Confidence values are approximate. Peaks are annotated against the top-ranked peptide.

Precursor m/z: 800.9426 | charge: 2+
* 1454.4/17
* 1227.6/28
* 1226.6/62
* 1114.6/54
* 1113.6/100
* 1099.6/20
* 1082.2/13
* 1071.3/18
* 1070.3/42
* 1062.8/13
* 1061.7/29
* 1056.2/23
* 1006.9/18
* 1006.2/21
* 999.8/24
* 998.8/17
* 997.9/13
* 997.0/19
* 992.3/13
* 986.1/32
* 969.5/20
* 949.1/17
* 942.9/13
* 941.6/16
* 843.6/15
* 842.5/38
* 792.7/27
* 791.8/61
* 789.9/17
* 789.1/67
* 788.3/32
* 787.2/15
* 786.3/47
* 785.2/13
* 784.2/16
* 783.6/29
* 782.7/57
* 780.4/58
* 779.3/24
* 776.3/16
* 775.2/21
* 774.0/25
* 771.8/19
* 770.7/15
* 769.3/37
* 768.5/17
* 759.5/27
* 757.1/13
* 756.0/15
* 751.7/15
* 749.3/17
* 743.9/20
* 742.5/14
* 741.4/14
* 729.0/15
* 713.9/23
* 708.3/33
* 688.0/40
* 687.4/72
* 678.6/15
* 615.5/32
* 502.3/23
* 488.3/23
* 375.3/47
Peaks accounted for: 375.3 [b3], 488.3 [b4], 502.3 [y5], 615.5 [y6], 687.4 [y13++], 741.4 [b7-H2O], 743.9 [y14++], 759.5 [b7], 791.8 [prec-H2O++], 842.5 [y8], 843.6 [y8 isotope], 941.6 [y9], 969.5 [b9-NH3], 998.8 [y10], 1099.6 [b10], 1113.6 [y11], 1114.6 [y11 isotope], 1226.6 [y12], 1227.6 [y12 isotope]
Plausible peptides:
#1 NLM(ox)LN(deam)GVNILANAVK, 95%
Mods: oxidation on M3 and deamidation on N5
Molecular formula: C69H121N19O22S
Precursor mass error: +3.3 ppm
Bonds covered: 9 of 14
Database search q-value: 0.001
Order not shown by the fragments: N8-I9, A11-K15

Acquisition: Species listed for the study: Bathymodiolus thermophilus and Bathymodiolus azoricus. Experimental condition: material: gill tissue. Digestion of the proteins employed trypsin. Fragment tolerance: 0.5 m/z.